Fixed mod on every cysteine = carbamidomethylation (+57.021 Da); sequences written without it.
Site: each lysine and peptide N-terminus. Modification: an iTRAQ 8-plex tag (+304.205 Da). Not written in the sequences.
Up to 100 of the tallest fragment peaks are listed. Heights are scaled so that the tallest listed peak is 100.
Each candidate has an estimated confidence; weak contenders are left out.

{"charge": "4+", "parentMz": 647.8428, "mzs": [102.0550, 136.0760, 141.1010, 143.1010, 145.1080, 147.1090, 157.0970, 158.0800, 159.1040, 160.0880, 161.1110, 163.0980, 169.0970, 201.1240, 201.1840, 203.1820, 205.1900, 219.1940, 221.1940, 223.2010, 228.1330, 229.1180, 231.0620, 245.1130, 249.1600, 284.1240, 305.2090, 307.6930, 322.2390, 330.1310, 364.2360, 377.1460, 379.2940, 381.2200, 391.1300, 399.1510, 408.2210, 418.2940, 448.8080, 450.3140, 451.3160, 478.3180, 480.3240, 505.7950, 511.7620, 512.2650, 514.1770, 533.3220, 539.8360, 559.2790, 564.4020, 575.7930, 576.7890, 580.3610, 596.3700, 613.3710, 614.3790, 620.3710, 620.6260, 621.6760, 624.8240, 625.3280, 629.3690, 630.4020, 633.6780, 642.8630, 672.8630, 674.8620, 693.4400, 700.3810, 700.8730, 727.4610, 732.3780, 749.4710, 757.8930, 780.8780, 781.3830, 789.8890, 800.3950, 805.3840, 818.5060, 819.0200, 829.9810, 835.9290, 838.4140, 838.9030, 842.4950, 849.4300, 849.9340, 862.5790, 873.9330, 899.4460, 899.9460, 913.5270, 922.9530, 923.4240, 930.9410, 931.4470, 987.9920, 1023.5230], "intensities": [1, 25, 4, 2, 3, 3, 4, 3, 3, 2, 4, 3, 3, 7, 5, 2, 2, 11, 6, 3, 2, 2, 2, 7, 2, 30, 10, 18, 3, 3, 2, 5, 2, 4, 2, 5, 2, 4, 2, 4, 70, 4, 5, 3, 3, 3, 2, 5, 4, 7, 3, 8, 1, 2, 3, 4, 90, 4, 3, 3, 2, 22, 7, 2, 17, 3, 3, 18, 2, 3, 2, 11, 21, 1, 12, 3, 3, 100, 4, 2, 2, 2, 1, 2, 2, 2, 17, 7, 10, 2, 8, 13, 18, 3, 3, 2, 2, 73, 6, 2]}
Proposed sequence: IDAM[Oxidation]RQDVVDDPADIYK
P(correct): 99%
Molecular formula: C98[13C]14H182N28[15N]2O37S
Calculated mass: 2587.3413 Da
Precursor mass error: +0.3 ppm
Backbone bonds with an ion: 12 of 16
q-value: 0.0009
Protein match: protein-tyrosine sulfotransferase (PHATRDRAFT_42741, B7FPD3)
Position in protein: 182-198
Precursor neutral mass: 2587.342 Da
Labelled peaks: 789.8890 is b11^2; 614.3790 is y2; 931.4470 is b14^2; 451.3160 is y1; 284.1240 is int. DPA; 136.0760 is imm. Y; 625.3280 is b8^2; 732.3780 is b10^2; 307.6930 is y2^2; 674.8620 is b9^2; 842.4950 is y4; 727.4610 is y3; 305.2090 is cleaved tag; 873.9330 is b13^2; 575.7930 is b7^2; 201.1240 is int. DI-CO; 987.9920 is b15^2; 533.3220 is b2; 399.1510 is int. DDPA; 418.2940 is b1; 141.1010 is int. PA-CO; 330.1310 is int. VDD; 781.3830 is b11-H2O^2+i; 505.7950 is y6^2; 596.3700 is y2-H2O; 780.8780 is b11-H2O^2; 913.5270 is y5; 169.0970 is int. PA; 838.4140 is b12^2; 229.1180 is int. DI; 364.2360 is y3^2; 231.0620 is int. DD

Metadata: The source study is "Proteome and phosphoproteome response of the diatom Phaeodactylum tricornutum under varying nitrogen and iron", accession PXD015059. The sample was sourced from Phaeodactylum tricornutum. Protease used: trypsin. Run on LTQ Orbitrap Velos.